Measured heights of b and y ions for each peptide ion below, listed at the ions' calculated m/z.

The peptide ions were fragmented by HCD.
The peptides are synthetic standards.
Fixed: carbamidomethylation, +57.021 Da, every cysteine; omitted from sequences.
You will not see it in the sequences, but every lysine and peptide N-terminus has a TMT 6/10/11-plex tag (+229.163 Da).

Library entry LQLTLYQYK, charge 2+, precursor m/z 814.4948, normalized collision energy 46
* peak 343.25 83 <b1+>
* peak 376.28 28 <y1+>
* peak 471.31 100 <b2+>
* peak 539.34 21 <y2+>
* peak 584.40 37 <b3+>
* peak 685.44 37 <b4+>
* peak 798.53 11 <b5+>
* peak 830.46 6 <y4+>
* peak 943.55 2 <y5+>
* peak 961.59 3 <b6+>
* peak 1044.59 1 <y6+>

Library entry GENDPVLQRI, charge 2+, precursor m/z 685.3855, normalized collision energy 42
* peak 287.19 6 <b1+>
* peak 288.20 4 <y2+>
* peak 416.23 9 <b2+>
* peak 529.35 3 <y4+>
* peak 530.28 13 <b3+>
* peak 619.84 2 <b9++>
* peak 645.30 100 <b4+>
* peak 725.47 76 <y6+>
* peak 742.36 7 <b5+>
* peak 841.43 16 <b6+>
* peak 954.51 5 <b7+>

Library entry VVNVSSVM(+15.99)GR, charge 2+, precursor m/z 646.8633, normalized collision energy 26
* peak 329.24 100 <b1+>
* peak 428.31 40 <b2+>
* peak 641.42 20 <b4+>
* peak 652.31 20 <y6+>
* peak 865.42 40 <y8+>
* peak 914.55 20 <b7+>
* peak 964.49 60 <y9+>

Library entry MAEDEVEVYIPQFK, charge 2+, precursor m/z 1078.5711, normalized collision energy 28
* peak 361.21 5 <b1+>
* peak 376.28 10 <y1+>
* peak 432.25 7 <b2+>
* peak 523.34 7 <y2+>
* peak 561.29 4 <b3+>
* peak 676.32 22 <b4+>
* peak 748.46 100 <y4+>
* peak 805.36 10 <b5+>
* peak 861.54 13 <y5+>
* peak 904.43 12 <b6+>
* peak 1024.60 17 <y6+>
* peak 1033.47 13 <b7+>
* peak 1123.67 4 <y7+>
* peak 1132.54 23 <b8+>
* peak 1252.71 5 <y8+>
* peak 1295.60 26 <b9+>
* peak 1408.69 30 <b10+>
* peak 1480.82 9 <y10+>

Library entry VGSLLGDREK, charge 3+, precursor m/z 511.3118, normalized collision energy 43
* peak 329.24 34 <b1+>
* peak 331.21 100 <y3++>
* peak 376.28 59 <y1+>
* peak 386.26 22 <b2+>
* peak 388.73 4 <y4++>
* peak 417.24 6 <y5++>
* peak 473.29 83 <b3+>
* peak 473.78 6 <y6++>
* peak 505.32 46 <y2+>
* peak 514.31 10 <b8++>
* peak 530.32 3 <y7++>
* peak 573.84 4 <y8++>
* peak 578.83 4 <b9++>
* peak 586.38 61 <b4+>
* peak 602.35 29 <y9++>
* peak 661.42 4 <y3+>
* peak 699.46 11 <b5+>
* peak 756.48 4 <b6+>
* peak 833.47 5 <y5+>
* peak 871.51 13 <b7+>
* peak 946.55 4 <y6+>
* peak 1059.64 1 <y7+>
* peak 1203.69 5 <y9+>

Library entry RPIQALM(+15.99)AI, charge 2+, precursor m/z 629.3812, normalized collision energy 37
* peak 132.10 17 <y1+>
* peak 203.14 21 <y2+>
* peak 350.17 10 <y3+>
* peak 362.74 19 <b4++>
* peak 386.27 19 <b1+>
* peak 398.26 53 <b5++>
* peak 454.80 100 <b6++>
* peak 483.32 7 <b2+>
* peak 528.32 72 <b7++>
* peak 563.83 12 <b8++>
* peak 596.41 5 <b3+>
* peak 724.47 10 <b4+>
* peak 795.50 20 <b5+>
* peak 908.59 22 <b6+>
* peak 1055.62 3 <b7+>

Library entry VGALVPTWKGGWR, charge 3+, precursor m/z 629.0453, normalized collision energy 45
* peak 175.12 37 <y1+>
* peak 329.24 21 <b1+>
* peak 361.20 3 <y2+>
* peak 386.26 41 <b2+>
* peak 418.22 3 <y3+>
* peak 457.30 100 <b3+>
* peak 475.24 10 <y4+>
* peak 509.79 1 <y6++>
* peak 570.38 74 <b4+>
* peak 608.84 12 <y8++>
* peak 658.38 6 <y9++>
* peak 669.45 26 <b5+>
* peak 832.50 4 <y5+>
* peak 856.01 1 <b12++>
* peak 867.55 2 <b7+>
* peak 1018.58 5 <y6+>
* peak 1119.63 4 <y7+>
* peak 1216.68 34 <y8+>
* peak 1315.75 4 <y9+>
* peak 1428.83 2 <y10+>
* peak 1499.87 1 <y11+>
* peak 1556.89 3 <y12+>

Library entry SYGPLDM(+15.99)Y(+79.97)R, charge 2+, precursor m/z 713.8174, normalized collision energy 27
* peak 175.12 23 <y1+>
* peak 317.20 45 <b1+>
* peak 480.27 56 <b2+>
* peak 537.29 37 <b3+>
* peak 565.18 88 <y3+>
* peak 680.21 15 <y4+>
* peak 747.42 30 <b5+>
* peak 862.45 100 <b6+>
* peak 890.35 23 <y6+>
* peak 947.37 23 <y7+>
* peak 1009.49 7 <b7+>
* peak 1252.52 9 <b8+>